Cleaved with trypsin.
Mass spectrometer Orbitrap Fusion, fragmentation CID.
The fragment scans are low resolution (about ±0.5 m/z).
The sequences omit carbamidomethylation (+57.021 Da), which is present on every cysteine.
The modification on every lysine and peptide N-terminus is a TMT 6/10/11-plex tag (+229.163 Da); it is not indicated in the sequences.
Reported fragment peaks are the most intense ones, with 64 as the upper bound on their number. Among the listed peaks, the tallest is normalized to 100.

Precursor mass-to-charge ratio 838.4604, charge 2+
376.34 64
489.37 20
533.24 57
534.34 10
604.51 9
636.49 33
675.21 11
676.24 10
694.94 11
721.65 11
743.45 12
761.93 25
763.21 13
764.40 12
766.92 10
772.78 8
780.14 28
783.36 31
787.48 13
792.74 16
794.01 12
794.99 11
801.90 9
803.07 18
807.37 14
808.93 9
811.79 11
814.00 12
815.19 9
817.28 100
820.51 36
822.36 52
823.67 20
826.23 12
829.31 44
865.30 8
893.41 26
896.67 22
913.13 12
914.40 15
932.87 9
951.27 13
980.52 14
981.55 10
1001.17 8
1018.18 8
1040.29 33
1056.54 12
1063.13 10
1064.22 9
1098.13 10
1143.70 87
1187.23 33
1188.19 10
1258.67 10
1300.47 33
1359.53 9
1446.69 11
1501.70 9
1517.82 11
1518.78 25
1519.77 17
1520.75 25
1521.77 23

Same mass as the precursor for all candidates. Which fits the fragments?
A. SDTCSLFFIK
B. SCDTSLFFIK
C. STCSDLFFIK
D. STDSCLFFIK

The answer is STDSCLFFIK, option D. Tally of matched b and y ions: 13 for A, 11 for B, 12 for C and 15 for D.

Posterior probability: 0.99
Fragment assignments:
376.34 → y1
489.37 → y2
533.24 → b3
534.34 → b3 M+1
636.49 → y3
780.14 → b5
783.36 → y4
829.31 → precursor-H2O²⁺
893.41 → b6
896.67 → y5
1040.29 → b7
1056.54 → y6
1143.70 → y7
1258.67 → y8
1300.47 → b9
1359.53 → y9